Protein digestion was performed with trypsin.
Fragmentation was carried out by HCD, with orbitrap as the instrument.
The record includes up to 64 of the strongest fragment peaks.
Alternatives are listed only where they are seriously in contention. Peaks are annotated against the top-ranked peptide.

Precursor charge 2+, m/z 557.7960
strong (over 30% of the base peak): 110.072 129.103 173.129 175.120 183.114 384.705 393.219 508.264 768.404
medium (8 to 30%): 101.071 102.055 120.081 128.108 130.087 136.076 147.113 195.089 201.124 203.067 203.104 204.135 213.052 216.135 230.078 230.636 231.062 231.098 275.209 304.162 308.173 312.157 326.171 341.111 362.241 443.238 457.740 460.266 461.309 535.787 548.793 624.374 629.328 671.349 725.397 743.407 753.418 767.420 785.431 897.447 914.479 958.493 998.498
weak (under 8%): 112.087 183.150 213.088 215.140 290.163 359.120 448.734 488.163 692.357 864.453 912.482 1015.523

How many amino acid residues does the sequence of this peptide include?
Its length is 9 residues.

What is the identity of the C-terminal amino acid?
It is arginine (R).

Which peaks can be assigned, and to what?
102.055 [imm. E]; 112.087 [imm. R-NH3]; 173.129 [a2]; 175.120 [y1]; 183.114 [b2-H2O]; 201.124 [b2]; 203.104 [int(TE-CO)]; 213.088 [int(TE-H2O)]; 231.098 [int(TE)]; 304.162 [y2]; 312.157 [b3-H2O]; 326.171 [int(PLD)]; 384.705 [y6-NH3²⁺]; 393.219 [y6²⁺]; 443.238 [y3-NH3]; 448.734 [y7-H2O²⁺]; 457.740 [y7²⁺]; 460.266 [y3]; 508.264 [y8²⁺]; 548.793 [parent-H2O²⁺]; 671.349 [y5-NH3]; 767.420 [y6-H2O]; 768.404 [y6-NH3]; 785.431 [y6]; 897.447 [y7-NH3]; 914.479 [y7]; 998.498 [y8-NH3]; 1015.523 [y8]

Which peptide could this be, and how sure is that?
VTEPLDRER
Match confidence: 0.99
Lower-ranked matches: none

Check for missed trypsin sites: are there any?
No cut occurred after R7, so the count is 1.

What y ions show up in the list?
y1, y2, y3, y6, y7 and y8.

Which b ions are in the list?
b2.

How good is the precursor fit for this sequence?
The mass error is -0.3 ppm, as the calculated m/z is 557.7962.